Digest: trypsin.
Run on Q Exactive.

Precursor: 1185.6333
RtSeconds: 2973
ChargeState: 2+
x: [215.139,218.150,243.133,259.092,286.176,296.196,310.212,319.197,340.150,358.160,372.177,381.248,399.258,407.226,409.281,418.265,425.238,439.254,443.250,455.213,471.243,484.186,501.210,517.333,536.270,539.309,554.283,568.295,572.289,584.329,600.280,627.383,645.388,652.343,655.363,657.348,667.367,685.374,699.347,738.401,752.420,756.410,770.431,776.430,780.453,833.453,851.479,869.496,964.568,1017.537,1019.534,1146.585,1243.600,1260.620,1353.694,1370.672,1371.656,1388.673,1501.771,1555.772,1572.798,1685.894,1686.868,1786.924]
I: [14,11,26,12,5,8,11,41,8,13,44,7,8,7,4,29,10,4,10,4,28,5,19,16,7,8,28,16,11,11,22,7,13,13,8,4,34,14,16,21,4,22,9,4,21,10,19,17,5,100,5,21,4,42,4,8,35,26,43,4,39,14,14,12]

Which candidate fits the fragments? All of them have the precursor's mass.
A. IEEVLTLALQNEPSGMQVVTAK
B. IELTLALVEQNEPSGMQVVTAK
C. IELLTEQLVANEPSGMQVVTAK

A
Matching the b and y ions to the spectrum gives 21 for A, 12 for B and 11 for C.

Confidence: very high
Peak assignments:
a2: 215.139
y2: 218.150
b2: 243.133
internal EE: 259.092
internal TLA: 286.176
y3: 319.197
internal EEV-H2O: 340.150
internal EEV: 358.160
b3: 372.177
internal LTLA: 399.258
y4: 418.265
a4: 443.250
b4: 471.243
internal PSGMQ: 501.210
y5: 517.333
b5: 584.329
internal PSGMQV: 600.280
y6-H2O: 627.383
y6: 645.388
b6-H2O: 667.367
b6: 685.374
y7: 776.430
b7-H2O: 780.453
y8: 833.453
b8-H2O: 851.479
b8: 869.496
b9-H2O: 964.568
y10: 1017.537
y11: 1146.585
y12-NH3: 1243.600
y12: 1260.620
y13-H2O: 1370.672
y13-NH3: 1371.656
y13: 1388.673
y14: 1501.771
y15-NH3: 1555.772
y15: 1572.798
y16: 1685.894
y17: 1786.924